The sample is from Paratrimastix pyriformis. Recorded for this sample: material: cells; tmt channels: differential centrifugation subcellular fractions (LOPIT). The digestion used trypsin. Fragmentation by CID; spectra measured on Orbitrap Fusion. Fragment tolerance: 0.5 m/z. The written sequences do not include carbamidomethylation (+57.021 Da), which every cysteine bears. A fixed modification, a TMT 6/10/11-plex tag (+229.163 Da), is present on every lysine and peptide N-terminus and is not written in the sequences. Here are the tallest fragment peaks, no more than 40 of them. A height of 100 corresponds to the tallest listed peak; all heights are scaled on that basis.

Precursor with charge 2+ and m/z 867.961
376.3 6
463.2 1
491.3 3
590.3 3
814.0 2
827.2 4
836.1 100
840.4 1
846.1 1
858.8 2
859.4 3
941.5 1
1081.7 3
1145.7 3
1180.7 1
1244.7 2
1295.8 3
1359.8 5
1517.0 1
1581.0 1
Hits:
#1 NFVGM[+15.9949]TFTTDK, 99%
Modified residues: oxidation on M5; Chemical formula: C72[13C]8H125N15[15N]2O23S; Monoisotopic mass: 1733.9064 Da; Share of listed intensity explained: 13%; Source protein: Small ribosomal subunit protein eS1 (PAPYR_7899, A0ABQ9YMN6); Protein positions: 100-110; Neutral mass: 1733.907 Da; Order taken from the database: N1-V3, G4-M5, T6-D10
Peak identities:
376.3	y1+
1359.8	b10+
590.3	b3+
1145.7	y8+
463.2	a2+
941.5	y6+